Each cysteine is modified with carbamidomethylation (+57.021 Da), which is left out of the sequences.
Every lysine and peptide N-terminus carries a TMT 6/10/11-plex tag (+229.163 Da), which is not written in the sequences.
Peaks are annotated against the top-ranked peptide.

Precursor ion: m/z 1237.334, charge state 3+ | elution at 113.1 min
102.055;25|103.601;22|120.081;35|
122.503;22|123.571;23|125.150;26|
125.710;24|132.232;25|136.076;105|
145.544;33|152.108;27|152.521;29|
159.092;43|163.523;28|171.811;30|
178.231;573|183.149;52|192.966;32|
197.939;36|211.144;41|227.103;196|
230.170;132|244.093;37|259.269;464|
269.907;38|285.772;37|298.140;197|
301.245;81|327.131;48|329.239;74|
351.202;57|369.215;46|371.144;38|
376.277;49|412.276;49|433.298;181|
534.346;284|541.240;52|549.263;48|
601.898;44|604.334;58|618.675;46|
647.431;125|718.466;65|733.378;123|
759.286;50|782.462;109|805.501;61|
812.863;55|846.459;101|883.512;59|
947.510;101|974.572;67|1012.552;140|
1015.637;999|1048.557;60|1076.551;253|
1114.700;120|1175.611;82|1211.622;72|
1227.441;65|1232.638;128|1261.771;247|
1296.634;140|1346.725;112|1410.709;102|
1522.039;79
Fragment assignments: 376.28 = y1+, 433.30 = y2+, 534.35 = y3+, 647.43 = y4+, 718.47 = y5+, 805.50 = y6+, 1015.64 = y8+, 1114.70 = y9+, 1261.77 = y10+, 329.24 = b1+, 604.33 = b3+, 733.38 = b4+, 846.46 = b5+, 947.51 = b6+, 1076.55 = b7+, 1296.63 = b9+, 412.28 = b2-CH4SO+, 782.46 = b5-CH4SO+, 883.51 = b6-CH4SO+, 1012.55 = b7-CH4SO+, 1175.61 = b8-CH4SO+, 1232.64 = b9-CH4SO+, 301.25 = a1+, 1048.56 = a7+, 183.15 = PL-CO internal, 211.14 = PL internal, 227.10 = PE internal, 244.09 = GGE internal, 298.14 = PEA internal, 369.22 = PLSA internal, 541.24 = PEAWG internal, 102.06 = Imm-E, 120.08 = Imm-F, 136.08 = Imm-Y, 159.09 = Imm-W, 230.17 = tag ion
Sequences that fit:
#1 VM[Oxidation]QELTEYGLVPEAWGGETIFVPLSALTGK (confidence 0.99)
Chemical formula: C165[13C]8H271N35[15N]2O50S
Calculated monoisotopic mass: 3708.9730 Da
Intensity explained: 66%
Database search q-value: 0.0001
Source protein: Translation initiation factor IF-2 (infB, P17889)
Residues whose order the peaks leave open: M2-Q3, Y8-G9, L10-I20, P23-L24

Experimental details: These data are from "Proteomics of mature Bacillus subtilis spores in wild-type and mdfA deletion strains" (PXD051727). The sample is from Bacillus subtilis PY79. Experimental condition: strain: PY79; material: mature spores; extract: high pH reversed-phase peptide fraction; fraction: 6. Digestion of the proteins employed trypsin. Analysis was carried out on Orbitrap Fusion.